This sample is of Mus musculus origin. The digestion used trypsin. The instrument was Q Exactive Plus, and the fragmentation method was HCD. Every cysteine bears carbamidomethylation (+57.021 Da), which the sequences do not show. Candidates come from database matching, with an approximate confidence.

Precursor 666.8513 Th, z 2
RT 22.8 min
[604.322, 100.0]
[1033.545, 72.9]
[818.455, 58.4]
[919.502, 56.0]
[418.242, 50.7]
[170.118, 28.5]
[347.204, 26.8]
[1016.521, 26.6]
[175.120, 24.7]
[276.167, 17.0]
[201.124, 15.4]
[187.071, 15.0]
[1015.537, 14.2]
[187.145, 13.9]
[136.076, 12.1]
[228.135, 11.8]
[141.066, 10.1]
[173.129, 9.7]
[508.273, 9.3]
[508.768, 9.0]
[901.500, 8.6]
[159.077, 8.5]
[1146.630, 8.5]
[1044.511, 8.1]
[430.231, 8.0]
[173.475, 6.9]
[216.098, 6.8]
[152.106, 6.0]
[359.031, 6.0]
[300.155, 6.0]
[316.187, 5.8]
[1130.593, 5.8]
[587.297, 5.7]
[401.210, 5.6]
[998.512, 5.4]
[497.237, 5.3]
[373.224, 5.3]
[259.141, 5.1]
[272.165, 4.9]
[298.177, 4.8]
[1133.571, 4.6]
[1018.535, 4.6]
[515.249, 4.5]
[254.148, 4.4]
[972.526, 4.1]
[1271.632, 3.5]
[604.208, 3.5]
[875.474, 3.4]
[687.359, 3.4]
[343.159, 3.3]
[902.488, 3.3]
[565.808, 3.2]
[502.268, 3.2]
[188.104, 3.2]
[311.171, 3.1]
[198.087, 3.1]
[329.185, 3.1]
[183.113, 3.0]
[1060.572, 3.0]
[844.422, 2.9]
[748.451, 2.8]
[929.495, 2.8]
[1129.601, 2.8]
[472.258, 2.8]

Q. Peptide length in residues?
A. Residues: 11.

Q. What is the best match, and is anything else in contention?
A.
1. ADINTK(+86.04)WAATR: 90%

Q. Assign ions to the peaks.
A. a2 at 159.077, y1 at 175.120, b2 at 187.071, internal-NT-CO at 188.104, internal-NT-H2O at 198.087, internal-NT at 216.098, internal-IN at 228.135, y2-NH3 at 259.141, y2 at 276.167, internal-TK(+86.04)-H2O at 298.177, b3 at 300.155, internal-INT-H2O at 311.171, internal-TK(+86.04) at 316.187, internal-INT at 329.185, internal-DIN at 343.159, y3 at 347.204, y4 at 418.242, internal-NTK(+86.04) at 430.231, internal-K(+86.04)WA at 472.258, b5-H2O at 497.237, internal-TK(+86.04)W at 502.268, y8-H2O^2+ at 508.273, y8-NH3^2+ at 508.768, b5 at 515.249, y5-NH3 at 587.297, y5 at 604.322, y6 at 818.455, y7 at 919.502, y8-H2O at 1015.537, y8-NH3 at 1016.521, y8 at 1033.545, y9-NH3 at 1129.601, y9 at 1146.630

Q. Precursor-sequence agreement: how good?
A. m/z calculated: 666.8490. Resulting error: +3.5 ppm.